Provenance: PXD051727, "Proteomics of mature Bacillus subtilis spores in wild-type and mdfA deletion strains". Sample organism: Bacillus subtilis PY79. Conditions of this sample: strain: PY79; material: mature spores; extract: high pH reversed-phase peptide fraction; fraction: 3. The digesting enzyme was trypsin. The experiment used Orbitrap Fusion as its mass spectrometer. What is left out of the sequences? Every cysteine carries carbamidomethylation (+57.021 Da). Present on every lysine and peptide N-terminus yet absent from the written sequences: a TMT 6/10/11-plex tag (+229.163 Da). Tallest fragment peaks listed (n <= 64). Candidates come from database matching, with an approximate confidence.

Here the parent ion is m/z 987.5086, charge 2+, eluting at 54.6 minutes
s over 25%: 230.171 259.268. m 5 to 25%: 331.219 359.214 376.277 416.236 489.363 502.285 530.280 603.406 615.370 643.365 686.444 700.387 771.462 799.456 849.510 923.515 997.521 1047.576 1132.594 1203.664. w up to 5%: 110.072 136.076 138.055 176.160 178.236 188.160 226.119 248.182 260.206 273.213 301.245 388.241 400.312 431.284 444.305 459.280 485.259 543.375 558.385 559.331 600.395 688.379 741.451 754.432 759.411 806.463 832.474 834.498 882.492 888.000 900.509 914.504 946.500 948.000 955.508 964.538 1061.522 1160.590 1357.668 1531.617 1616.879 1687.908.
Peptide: EGNIGVM[Oxidation]DYM[Oxidation]NIK
P(correct): 0.99
Chemical formula: C79[13C]8H142N18[15N]2O27S2 | Monoisotopic mass: 1973.0004 Da | Backbone bonds with an ion: 11 of 12 | Protein match: Flotillin-like protein FloA (floA, P54466) | Location: 293-305
Matched peaks: 136.076 (immonium Y); 230.171 (tag ion); 331.219 (a1); 359.214 (b1); 376.277 (y1); 388.241 (a2); 416.236 (b2); 489.363 (y2); 502.285 (a3); 530.280 (b3); 603.406 (y3); 615.370 (a4); 643.365 (b4); 686.444 (y4-CH4SO); 700.387 (b5); 771.462 (a6); 799.456 (b6); 849.510 (y5-CH4SO); 882.492 (b7-CH4SO); 946.500 (b7); 955.508 (p-CH4SO++); 964.538 (y6-CH4SO); 997.521 (b8-CH4SO); 1061.522 (b8); 1160.590 (b9-CH4SO)